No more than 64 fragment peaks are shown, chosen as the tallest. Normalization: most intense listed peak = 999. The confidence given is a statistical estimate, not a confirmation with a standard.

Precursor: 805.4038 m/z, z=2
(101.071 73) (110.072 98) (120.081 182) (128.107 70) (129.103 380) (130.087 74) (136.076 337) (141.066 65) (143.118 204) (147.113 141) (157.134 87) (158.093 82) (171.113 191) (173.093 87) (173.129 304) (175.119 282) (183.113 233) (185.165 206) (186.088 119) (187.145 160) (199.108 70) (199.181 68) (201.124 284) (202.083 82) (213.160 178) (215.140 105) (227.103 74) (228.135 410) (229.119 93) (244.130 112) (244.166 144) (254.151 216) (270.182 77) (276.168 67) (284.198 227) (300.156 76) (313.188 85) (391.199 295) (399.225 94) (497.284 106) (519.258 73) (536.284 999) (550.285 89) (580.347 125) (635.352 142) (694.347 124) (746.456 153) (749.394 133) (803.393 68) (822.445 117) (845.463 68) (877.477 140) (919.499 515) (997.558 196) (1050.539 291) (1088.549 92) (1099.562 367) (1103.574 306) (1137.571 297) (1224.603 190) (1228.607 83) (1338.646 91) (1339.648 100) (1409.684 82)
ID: VTANSSMLGNVPYTR [very high]
PTMs: none; Theoretical neutral mass: 1608.7930 Da; Share of listed intensity explained: 50%; Cleavages seen: 11 of 14; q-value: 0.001; Measured neutral mass: 1608.793 Da; Termini: one end was not made by the enzyme; Stretches of unproven order: V1-T2, L8-G9, P12-Y13
Assignments:
- immonium Y, 136.08
- int(LG-CO), 143.12
- y1-NH3, 158.09
- int(LG), 171.11
- int(TA), 173.09
- a2, 173.13
- y1, 175.12
- b2-H2O, 183.11
- int(AN), 186.09
- b2, 201.12
- int(NS), 202.08
- a3, 244.17
- b3-H2O, 254.15
- y2, 276.17
- y4-NH3, 519.26
- y4, 536.28
- y5, 635.35
- y6, 749.39
- y8, 919.50
- y9, 1050.54
- y10, 1137.57
- y11, 1224.60
- y12, 1338.65
- y12 M+1, 1339.65
- y13, 1409.68

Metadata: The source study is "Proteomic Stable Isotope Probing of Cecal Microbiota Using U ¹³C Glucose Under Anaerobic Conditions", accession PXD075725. Recorded for this sample: organism: mouse cecal microbiota; treatment: 100% U-13C glucose labelling; medium: deoxygenated M9 medium with 0.3 g/L sodium thioglycolate; setting: anaerobic incubation. Peptides were produced with trypsin as the protease. The peptide ions were fragmented by HCD; the mass spectrometer was Orbitrap Fusion Lumos.